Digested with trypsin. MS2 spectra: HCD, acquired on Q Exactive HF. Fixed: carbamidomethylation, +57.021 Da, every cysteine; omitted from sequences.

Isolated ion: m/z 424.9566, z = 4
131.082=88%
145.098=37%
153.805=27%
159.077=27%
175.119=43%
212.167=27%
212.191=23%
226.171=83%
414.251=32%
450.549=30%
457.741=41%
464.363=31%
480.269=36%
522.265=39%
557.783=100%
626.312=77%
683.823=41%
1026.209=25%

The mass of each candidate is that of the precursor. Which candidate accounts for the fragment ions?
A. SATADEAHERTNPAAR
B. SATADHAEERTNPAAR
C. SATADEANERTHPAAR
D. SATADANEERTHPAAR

Option B, SATADHAEERTNPAAR.

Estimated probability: 99%
Assigned peaks:
175.119: y(1)
414.251: y(4)
457.741: y(8)++
522.265: y(9)++
557.783: y(10)++
626.312: y(11)++
683.823: y(12)++
159.077: b(2)
131.082: a(2)